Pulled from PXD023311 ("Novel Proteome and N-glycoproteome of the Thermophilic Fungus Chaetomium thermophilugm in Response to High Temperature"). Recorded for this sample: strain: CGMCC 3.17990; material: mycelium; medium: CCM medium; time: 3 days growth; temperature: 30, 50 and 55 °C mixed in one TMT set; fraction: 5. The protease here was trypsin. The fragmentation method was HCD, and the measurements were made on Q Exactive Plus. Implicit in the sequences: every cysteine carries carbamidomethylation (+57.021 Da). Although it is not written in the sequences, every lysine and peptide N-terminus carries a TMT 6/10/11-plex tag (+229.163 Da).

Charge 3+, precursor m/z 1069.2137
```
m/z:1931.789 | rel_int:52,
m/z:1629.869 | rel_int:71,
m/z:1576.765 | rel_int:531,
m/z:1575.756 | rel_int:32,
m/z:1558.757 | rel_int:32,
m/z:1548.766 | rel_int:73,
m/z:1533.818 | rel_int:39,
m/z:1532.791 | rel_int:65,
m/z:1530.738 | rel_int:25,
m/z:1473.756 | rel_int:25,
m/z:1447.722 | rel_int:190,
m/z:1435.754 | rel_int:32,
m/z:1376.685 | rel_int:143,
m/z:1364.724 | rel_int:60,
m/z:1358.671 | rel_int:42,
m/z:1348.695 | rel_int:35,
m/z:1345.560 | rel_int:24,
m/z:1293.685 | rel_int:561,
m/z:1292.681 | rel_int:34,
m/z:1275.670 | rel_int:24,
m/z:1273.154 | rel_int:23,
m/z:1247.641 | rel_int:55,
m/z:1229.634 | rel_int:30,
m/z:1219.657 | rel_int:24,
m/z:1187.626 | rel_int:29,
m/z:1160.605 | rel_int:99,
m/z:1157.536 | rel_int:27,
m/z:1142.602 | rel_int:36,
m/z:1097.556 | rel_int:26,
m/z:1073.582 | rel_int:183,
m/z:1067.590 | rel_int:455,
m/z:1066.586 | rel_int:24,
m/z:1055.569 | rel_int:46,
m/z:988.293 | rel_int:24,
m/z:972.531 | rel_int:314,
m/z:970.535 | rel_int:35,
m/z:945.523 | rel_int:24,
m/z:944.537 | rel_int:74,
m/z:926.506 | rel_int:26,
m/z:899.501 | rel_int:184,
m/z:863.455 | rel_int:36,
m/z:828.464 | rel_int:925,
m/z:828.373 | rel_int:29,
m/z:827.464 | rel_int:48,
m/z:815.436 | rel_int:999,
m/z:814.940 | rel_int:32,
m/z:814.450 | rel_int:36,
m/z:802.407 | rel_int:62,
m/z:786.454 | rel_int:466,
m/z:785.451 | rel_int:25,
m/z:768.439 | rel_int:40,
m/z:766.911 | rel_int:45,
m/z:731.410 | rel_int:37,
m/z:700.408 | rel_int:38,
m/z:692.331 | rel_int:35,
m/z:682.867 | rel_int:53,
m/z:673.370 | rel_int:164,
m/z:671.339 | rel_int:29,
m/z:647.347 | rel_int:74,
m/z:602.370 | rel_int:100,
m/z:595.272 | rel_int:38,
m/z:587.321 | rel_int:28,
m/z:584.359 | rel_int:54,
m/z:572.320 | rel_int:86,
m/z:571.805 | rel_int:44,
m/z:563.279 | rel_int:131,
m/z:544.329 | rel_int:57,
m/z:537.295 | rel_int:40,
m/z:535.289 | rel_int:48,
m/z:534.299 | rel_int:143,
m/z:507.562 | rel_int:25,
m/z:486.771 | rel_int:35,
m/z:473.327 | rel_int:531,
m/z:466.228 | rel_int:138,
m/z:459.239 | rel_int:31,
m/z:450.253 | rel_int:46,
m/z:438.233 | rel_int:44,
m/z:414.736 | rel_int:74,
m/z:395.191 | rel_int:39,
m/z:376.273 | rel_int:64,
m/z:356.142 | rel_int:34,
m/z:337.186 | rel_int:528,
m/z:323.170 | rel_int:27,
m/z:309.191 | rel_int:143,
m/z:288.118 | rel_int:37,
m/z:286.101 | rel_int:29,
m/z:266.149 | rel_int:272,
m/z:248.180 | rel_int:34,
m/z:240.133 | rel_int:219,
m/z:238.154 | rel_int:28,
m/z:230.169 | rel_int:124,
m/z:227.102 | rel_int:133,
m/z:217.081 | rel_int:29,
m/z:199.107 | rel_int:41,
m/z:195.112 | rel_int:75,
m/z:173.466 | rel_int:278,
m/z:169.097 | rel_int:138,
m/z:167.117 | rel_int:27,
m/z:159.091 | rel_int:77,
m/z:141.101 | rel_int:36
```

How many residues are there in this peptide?
Length: 26 residues.

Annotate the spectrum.
376.273: y1 | 473.327: y2 | 602.370: y3 | 731.410: y4 | 828.464: y5 | 414.736: y5 2+ | 899.501: y6 | 450.253: y6 2+ | 970.535: y7 | 1067.590: y8 | 534.299: y8 2+ | 1293.685: y10 | 647.347: y10 2+ | 1364.724: y11 | 682.867: y11 2+ | 1435.754: y12 | 766.911: y13 2+ | 1629.869: y14 | 815.436: y14 2+ | 459.239: b2 | 572.320: b3 | 673.370: b4 | 786.454: b5 | 972.531: b6 | 1073.582: b7 | 1160.605: b8 | 1247.641: b9 | 1376.685: b10 | 1447.722: b11 | 1576.765: b12 | 584.359: y3-H2O | 1275.670: y10-H2O | 768.439: b5-H2O | 1055.569: b7-H2O | 1142.602: b8-H2O | 1229.634: b9-H2O | 1358.671: b10-H2O | 1558.757: b12-H2O | 544.329: a3 | 944.537: a6 | 1348.695: a10 | 1548.766: a12 | 141.101: internal PA-CO | 167.117: internal PP-CO | 169.097: internal PA | 195.112: internal PP | 199.107: internal EP-CO | 217.081: internal SE | 227.102: internal EP | 240.133: internal PAA | 266.149: internal PPA | 288.118: internal SEA | 337.186: internal PPAA | 356.142: internal PEE | 395.191: internal AEPP | 466.228: internal PAAPE | 563.279: internal PPAAPE | 595.272: internal PAAPEE | 159.091: immonium W | 230.169: whole tag

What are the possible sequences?
DNLTLWTSSEAEPPAAPEPAAPEEPK (very strong)

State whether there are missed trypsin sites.
Zero.

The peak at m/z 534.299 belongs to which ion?
It is y8 2+ at m/z 534.299: the last 8 residues (PAAPEEPK), charge 2+.

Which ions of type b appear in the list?
b2, b3, b4, b5, b6, b7, b8, b9, b10, b11 and b12.